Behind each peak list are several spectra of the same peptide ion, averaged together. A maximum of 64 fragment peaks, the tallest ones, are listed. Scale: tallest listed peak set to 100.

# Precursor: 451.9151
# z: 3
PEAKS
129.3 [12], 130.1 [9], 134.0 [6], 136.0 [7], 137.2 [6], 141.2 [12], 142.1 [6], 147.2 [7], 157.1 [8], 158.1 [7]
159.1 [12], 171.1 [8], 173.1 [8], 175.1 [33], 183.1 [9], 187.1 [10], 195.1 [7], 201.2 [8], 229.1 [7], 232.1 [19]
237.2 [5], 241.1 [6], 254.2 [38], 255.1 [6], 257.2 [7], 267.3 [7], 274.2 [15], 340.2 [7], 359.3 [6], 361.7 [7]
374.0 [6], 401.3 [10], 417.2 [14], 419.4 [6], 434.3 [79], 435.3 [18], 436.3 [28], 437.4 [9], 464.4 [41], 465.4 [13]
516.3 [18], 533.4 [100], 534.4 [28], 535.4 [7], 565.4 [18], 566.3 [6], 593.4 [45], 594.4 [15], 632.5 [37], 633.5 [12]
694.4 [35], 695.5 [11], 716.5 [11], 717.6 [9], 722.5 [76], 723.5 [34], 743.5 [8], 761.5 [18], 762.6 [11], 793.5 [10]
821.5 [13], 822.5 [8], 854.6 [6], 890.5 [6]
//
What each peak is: y1 = 175.1, y2 = 274.2, y3 = 434.3, y4 = 533.4, y4 2+ = 267.3, y5 = 632.5, y6 = 761.5, y7 = 890.5, b2 = 254.2, b4 = 464.4, b5 = 593.4, b6 = 722.5, b6 2+ = 361.7, b7 = 821.5, y3-NH3 = 417.2, y4-NH3 = 516.3, b2-NH3 = 237.2, a4 = 436.3, y3 iso1 = 435.3, b4 iso1 = 465.4, y4 iso1 = 534.4, b5 iso1 = 594.4, y5 iso1 = 633.5, b6 iso1 = 723.5, y6 iso1 = 762.6, b7 iso1 = 822.5
Call: RPPLEEVVC[+57.0215]VR 99%
Modifications: carbamidomethylation on C9 | Formula: C58H100N18O17S | Calculated monoisotopic mass: 1352.7235 Da | Explained intensity: 67% | Bond coverage: 8 of 10 | Stretches of unproven order: R1-P2, P3-L4

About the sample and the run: Derived from Zea mays. Peptide fragmentation: HCD. Fragments were measured at unit resolution, so match them within 0.5 m/z.